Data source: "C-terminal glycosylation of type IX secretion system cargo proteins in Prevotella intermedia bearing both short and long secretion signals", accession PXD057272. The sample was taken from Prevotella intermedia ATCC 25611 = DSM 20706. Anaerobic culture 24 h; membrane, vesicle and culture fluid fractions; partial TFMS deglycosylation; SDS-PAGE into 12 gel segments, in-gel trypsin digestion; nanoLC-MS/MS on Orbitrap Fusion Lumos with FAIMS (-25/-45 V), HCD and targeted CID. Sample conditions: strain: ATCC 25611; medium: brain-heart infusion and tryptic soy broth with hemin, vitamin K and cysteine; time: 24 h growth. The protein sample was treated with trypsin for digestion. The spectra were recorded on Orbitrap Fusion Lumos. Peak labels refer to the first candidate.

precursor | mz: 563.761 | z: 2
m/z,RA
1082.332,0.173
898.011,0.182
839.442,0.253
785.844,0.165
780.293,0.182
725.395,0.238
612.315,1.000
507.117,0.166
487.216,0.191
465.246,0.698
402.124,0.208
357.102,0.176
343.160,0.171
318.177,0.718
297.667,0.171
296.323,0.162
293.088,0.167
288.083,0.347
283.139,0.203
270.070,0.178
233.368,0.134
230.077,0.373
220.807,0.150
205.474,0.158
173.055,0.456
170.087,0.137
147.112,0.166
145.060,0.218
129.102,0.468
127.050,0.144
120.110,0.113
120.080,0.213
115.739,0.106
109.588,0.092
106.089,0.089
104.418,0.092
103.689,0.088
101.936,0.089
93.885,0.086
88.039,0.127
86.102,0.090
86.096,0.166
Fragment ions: [(147.11, "y1 +K"), (318.18, "y3 +GN"), (465.25, "y4 +F"), (612.32, "y5 +F"), (725.40, "y6 +I"), (839.44, "y7 +N"), (173.06, "b2 +DG"), (288.08, "b3 +D"), (402.12, "b4 +N"), (129.10, "y1-H2O"), (270.07, "b3-H2O"), (88.04, "a1"), (145.06, "a2"), (230.08, "internal DN"), (343.16, "internal DNI"), (86.10, "immonium L/I"), (120.08, "immonium F")]
Matches:
* DGDNIFFGNK (prob. 99%)
PTMs: none | Share of listed intensity explained: 63% | Source protein: Uncharacterized protein (CTI18_03575, A0A2G8IAC2) | Position in protein: 433-442 | Precursor neutral mass: 1125.507 Da | Order not fixed by the main ion series: D1-G2, G8-N9